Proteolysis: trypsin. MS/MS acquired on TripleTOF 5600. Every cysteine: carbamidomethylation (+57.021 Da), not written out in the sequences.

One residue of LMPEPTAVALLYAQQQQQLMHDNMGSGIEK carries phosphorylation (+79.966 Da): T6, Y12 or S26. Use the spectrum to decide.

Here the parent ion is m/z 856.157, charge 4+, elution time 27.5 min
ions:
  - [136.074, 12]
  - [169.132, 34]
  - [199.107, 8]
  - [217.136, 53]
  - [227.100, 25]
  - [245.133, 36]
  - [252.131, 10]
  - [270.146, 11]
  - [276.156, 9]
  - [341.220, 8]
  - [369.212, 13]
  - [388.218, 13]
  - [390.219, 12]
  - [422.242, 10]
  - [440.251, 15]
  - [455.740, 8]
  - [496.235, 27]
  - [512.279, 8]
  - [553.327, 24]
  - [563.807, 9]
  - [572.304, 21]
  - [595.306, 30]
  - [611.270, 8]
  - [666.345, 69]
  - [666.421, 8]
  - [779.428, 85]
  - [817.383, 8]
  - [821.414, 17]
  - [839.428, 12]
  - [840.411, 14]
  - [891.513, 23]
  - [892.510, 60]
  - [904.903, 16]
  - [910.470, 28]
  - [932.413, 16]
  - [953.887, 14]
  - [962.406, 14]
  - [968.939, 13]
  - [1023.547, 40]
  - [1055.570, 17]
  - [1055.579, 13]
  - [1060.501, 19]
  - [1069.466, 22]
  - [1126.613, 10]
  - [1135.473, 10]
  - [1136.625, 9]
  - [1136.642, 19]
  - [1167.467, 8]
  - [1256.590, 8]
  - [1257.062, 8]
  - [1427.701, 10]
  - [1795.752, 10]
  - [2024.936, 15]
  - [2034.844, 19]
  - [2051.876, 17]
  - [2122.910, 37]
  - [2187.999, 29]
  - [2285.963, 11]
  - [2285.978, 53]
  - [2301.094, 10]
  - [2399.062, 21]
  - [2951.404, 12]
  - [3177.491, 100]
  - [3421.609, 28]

So it is S26: LMPEPTAVALLYAQQQQQLMHDNMGS(+79.97)GIEK. On the basis of y16(2+) at 962.406, y17 at 2051.876 and y18 at 2122.910, the site that fits is S26, not Y12. On the basis of b9 at 910.470, b10 at 1023.547 and y18 at 2122.910, the site that fits is S26, not T6.

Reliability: 0.99
Ions assigned: {"imm Y": 136.074, "PT internal": 199.107, "a2": 217.136, "b2": 245.133, "PTA internal": 270.146, "y2": 276.156, "PTAV internal": 369.212, "PTAVA internal": 440.251, "y6-H3PO4": 572.304, "y8-H3PO4": 817.383, "b8-H2O": 821.414, "b8": 839.428, "b9": 910.470, "y9-H3PO4": 932.413, "y16-NH3(2+)": 953.887, "y16(2+)": 962.406, "b10": 1023.547, "y10-H3PO4": 1069.466, "b11": 1136.642, "y10": 1167.467, "y21(2+)": 1256.590, "y15": 1795.752, "y18-H3PO4": 2024.936, "y17-NH3": 2034.844, "y17": 2051.876, "y18": 2122.910, "y19-H3PO4": 2187.999, "y19": 2285.963, "y20-H3PO4": 2301.094, "y20": 2399.062, "y26": 2951.404, "y28": 3177.491, "prec": 3421.609}